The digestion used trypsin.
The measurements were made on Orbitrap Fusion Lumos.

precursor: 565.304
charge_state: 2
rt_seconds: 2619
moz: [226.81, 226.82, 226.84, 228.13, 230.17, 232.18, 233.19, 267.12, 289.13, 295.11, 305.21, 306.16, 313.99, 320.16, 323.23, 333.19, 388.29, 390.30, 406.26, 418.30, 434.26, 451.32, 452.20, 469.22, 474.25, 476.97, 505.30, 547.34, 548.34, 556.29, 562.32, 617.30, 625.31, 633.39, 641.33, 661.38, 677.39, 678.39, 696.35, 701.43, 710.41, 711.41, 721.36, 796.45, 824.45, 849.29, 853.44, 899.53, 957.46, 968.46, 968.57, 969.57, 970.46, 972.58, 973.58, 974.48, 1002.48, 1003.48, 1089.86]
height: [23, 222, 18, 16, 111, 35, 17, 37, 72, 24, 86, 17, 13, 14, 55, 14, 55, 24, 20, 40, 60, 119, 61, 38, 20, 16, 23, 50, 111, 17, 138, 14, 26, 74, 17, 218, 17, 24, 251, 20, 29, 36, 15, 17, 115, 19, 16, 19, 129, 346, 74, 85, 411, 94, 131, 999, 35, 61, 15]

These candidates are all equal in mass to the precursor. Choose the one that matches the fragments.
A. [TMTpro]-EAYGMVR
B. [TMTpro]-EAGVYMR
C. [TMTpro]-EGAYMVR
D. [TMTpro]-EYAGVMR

B fits best. Matched fragment ions of the b and y series: 4 for A, 9 for B, 4 for C and 4 for D.

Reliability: 95%
Marked peaks: {"internal AGV": 228.13, "y2-NH3": 289.13, "whole tag": 305.21, "y2": 306.16, "internal GVY": 320.16, "a1": 406.26, "b1": 434.26, "y3-NH3": 452.20, "y3": 469.22, "b2": 505.30, "parent-H2O++": 556.29, "b3": 562.32, "y5": 625.31, "a4": 633.39, "b4": 661.38, "y6": 696.35, "a5": 796.45, "b5": 824.45}